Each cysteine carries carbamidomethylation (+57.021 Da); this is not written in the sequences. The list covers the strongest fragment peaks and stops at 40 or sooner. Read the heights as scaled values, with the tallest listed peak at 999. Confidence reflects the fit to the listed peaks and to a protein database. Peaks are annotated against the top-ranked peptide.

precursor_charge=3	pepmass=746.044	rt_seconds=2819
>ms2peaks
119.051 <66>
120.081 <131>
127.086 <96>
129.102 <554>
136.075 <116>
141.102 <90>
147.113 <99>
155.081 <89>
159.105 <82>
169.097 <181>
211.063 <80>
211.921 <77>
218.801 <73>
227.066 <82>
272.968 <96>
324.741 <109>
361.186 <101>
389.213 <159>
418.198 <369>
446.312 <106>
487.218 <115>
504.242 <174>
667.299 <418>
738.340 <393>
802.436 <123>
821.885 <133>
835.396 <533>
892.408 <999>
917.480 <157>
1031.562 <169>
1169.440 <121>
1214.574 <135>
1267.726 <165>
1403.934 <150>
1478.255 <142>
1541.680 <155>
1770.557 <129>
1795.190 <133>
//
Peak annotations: y1 +K at 147.113, y3 +NQ at 389.213, y4 +D at 504.242, y5 +Y at 667.299, y6 +A at 738.340, y7 +P at 835.396, y7(2+) at 418.198, y8 +G at 892.408, b7 at 802.436, b8 +D at 917.480, y1-18 at 129.102, y4-17 at 487.218, internal-GP-28 at 127.086, internal-PA-28 at 141.102, internal-GP at 155.081, internal-PA at 169.097, Imm-F at 120.081, Imm-Y at 136.075
Candidate: KFGLLDQDLSNIGPAYDNQK
Estimated confidence: 90%
Lower-ranked matches: nothing close
Elemental formula: C99H154N26O33 | Calculated monoisotopic mass: 2235.1172 Da | Intensity explained: 68% | Cleavages seen: 9 of 19 | Measured neutral mass: 2235.110 Da | Residues whose order the peaks leave open: K1-Q7, L9-I12, N18-Q19

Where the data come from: In terms of species, the sample is from Homo sapiens. Note that fragmentation was by HCD.